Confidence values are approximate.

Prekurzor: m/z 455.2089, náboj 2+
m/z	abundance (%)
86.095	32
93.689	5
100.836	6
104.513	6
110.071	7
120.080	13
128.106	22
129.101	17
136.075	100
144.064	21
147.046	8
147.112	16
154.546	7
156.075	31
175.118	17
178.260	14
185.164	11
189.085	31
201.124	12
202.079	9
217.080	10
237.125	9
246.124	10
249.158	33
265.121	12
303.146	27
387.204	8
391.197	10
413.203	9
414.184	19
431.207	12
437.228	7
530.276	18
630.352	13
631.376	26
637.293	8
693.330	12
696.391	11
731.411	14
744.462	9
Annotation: y1 156.08, y2 303.15, y3 431.21, y4 530.28, y5 693.33, b2 217.08, y3-17 414.18, a2 189.09, internal YVQ 391.20, Imm-H 110.07, Imm-F 120.08, Imm-Y 136.08
Interpretation: DTYVQFH (confidence 0.98)
Mods: none | Molecular formula: C42H56N10O13 | Theoretical neutral mass: 908.4028 Da | Error: +0.5 ppm | Share of listed intensity explained: 44% | Cleavages seen: 5 of 6 | Precursor neutral mass: 908.403 Da | Cleavage: one end was not made by the enzyme | Order taken from the database: D1-T2

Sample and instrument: Protease for the digest: trypsin. Fragmentation type: HCD.